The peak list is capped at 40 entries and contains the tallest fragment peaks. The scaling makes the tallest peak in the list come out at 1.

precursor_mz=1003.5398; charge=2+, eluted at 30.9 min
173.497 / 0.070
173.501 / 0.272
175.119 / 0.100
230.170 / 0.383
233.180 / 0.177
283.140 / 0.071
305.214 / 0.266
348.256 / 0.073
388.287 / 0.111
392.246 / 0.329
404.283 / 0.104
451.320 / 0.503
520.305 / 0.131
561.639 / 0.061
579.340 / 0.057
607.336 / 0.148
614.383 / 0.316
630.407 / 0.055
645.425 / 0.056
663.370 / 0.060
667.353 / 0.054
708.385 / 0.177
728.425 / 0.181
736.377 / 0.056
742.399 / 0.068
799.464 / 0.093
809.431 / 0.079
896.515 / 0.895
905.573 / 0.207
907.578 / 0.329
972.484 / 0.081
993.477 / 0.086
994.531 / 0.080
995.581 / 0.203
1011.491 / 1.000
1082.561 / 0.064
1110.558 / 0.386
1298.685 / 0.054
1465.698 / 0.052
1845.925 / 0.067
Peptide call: [TMTpro]-SQSTTSDVPANYK[TMTpro], near certain, 99%
Backbone bonds with an ion: 11 of 12 | Protein: TBC domain-containing protein (Tbc1d22b, A6JJV3) | Protein positions: 114-126 | Taxon: Rattus norvegicus | Neutral mass: 2005.065 Da | Order not shown by the fragments: S6-D7
Fragment annotation: 283.140 internal-PAN | 305.214 intact tag | 392.246 b1 | 451.320 y1 | 520.305 b2 | 579.340 a3 | 607.336 b3 | 614.383 y2 | 708.385 b4 | 728.425 y3 | 799.464 y4 | 809.431 b5 | 896.515 y5 | 993.477 b7-18 | 994.531 p-18^2 | 995.581 y6 | 1011.491 b7 | 1082.561 a8 | 1110.558 b8 | 1298.685 y9

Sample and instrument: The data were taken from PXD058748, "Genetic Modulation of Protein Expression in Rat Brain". The material is from Rattus norvegicus. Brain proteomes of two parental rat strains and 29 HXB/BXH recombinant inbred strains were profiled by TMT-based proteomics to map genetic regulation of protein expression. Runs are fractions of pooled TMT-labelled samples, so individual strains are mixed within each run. Peptides were generated by digestion with trypsin. Instrument = Orbitrap Fusion; fragmentation = HCD.